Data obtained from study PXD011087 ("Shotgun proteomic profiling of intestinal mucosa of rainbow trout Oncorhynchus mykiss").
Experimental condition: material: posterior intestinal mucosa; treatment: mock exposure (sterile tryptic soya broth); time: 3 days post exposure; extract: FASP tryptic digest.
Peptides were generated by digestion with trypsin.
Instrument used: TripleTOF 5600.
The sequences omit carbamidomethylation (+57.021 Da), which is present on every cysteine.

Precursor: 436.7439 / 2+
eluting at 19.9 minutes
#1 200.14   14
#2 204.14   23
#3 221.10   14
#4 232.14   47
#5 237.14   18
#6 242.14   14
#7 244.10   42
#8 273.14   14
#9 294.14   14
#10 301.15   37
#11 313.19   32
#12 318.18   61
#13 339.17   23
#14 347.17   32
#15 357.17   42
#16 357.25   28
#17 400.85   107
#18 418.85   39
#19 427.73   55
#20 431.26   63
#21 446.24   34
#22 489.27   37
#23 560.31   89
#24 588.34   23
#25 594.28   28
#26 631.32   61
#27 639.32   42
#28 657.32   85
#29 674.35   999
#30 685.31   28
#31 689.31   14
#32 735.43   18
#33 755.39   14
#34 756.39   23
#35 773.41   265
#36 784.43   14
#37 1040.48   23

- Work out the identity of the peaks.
  204.14 is y2 | 318.18 is y3 | 431.26 is y4 | 560.31 is y5 | 674.35 is y6 | 773.41 is y7 | 313.19 is b3 | 301.15 is y3-NH3 | 657.32 is y6-NH3 | 755.39 is y7-H2O | 756.39 is y7-NH3

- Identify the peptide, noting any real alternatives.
  VVNELNGK [high]

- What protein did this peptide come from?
  Large ribosomal subunit protein P2 (LOC110494710, A0A8K9X2X4), residues 51 to 58 (other genes whose proteins hold it: 3).

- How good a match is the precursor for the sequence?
  Against the calculated m/z of 436.7454, the error is -3.5 ppm.